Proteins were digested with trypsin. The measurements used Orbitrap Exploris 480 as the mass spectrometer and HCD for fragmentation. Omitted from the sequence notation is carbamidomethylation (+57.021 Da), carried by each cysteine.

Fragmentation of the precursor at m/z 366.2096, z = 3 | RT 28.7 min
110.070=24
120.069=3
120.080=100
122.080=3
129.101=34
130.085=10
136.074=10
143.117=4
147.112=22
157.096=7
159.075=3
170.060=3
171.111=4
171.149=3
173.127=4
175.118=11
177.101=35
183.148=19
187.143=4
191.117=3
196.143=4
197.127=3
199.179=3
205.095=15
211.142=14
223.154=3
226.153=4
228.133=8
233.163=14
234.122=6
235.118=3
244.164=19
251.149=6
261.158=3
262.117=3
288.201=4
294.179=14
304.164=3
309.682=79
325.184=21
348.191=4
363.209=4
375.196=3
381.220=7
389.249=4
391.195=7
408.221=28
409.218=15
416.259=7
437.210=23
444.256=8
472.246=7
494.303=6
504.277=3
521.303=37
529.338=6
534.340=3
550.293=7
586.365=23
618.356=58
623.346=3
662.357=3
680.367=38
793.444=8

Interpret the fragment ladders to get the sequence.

The 3+ precursor ion, m/z 366.2096, has neutral mass 1095.607 Da.

From a start of water plus a proton (19.018), the y ions read from the C-terminal end:
y1 147.112: +128.094 = K
y2 244.164: +97.052 = P
y3 381.220: +137.056 = H
y4 494.303: +113.083 = L/I
y5 623.346: +129.043 = E
y6 680.367: +57.021 = G
y7 793.444: +113.077 = L/I
How far from the last y ion to MH+? 303.17 = perhaps F + R (order unknown)

b series (read from the N-terminus; start 1.007, a proton):
b 157.096: +156.089 = perhaps R, or G + V (order unknown)
b 304.164: +147.068 = F

Reading, N- to C-terminus: [156.089]FLGELHPK (unresolved stretches are given as masses). L is written for L/I.

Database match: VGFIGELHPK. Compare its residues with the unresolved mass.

The gap of 156.089 is VG, calculated 156.090.
The peptide's calculated mass is 1095.608 Da.

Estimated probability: 0.99
Ion assignments:
120.080,F immonium
680.367,y6
129.101,a2
110.070,H immonium
437.210,int GELH
147.112,y1
244.164,y2
130.085,y1-NH3
793.444,y7
381.220,y3
157.096,b2
494.303,y4
226.153,y2-H2O
363.209,y3-H2O
191.117,y3++
623.346,y5
662.357,y6-H2O
304.164,b3